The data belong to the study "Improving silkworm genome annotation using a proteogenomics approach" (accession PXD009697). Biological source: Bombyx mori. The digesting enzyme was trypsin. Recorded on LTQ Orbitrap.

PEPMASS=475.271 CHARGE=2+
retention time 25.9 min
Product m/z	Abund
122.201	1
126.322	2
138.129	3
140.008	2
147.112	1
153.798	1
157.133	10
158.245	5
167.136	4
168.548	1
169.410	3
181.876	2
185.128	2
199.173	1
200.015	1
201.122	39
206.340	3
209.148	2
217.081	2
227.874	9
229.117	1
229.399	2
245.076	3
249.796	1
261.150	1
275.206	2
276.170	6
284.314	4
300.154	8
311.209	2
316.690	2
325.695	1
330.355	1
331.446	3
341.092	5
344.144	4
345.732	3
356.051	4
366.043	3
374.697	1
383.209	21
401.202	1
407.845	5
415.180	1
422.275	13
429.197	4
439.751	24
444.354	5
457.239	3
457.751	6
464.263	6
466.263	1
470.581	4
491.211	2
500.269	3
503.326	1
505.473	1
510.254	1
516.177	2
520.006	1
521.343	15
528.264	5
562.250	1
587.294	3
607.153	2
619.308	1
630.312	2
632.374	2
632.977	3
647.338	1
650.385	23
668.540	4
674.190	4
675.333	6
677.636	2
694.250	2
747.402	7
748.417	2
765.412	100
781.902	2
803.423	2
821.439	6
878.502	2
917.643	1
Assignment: ALDEVFKK
Certainty: 0.99
Chemical formula: C44H72N10O13; Calculated monoisotopic mass: 948.5280 Da; Share of listed intensity explained: 70%; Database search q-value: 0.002; Protein match: 27 kDa glycoprotein (Q8T113); Protein positions: 75-82; Taxon: Bombyx mori; Peptide ends: one end was not made by the enzyme; Stretches of unproven order: none
Peaks accounted for: 765.412 y6 | 201.122 internal LD-CO | 439.751 y7++ | 650.385 y5 | 383.209 y6++ | 521.343 y4 | 422.275 y3 | 157.133 a2 | 300.154 b3 | 747.402 y6-H2O | 675.333 b6 | 276.170 internal FK | 528.264 b5 | 429.197 b4 | 344.144 internal DEV | 245.076 internal DE | 500.269 a5 | 632.374 y5-H2O | 275.206 y2 | 803.423 b7 | 185.128 b2 | 316.690 y5-H2O++ | 491.211 internal DEVF | 217.081 internal DE-CO | 878.502 y7 | 325.695 y5++ | 147.112 y1 | 401.202 a4 | 374.697 y6-NH3++ | 647.338 a6 | 510.254 b5-H2O | 466.263 prec-H2O++ | 229.117 internal LD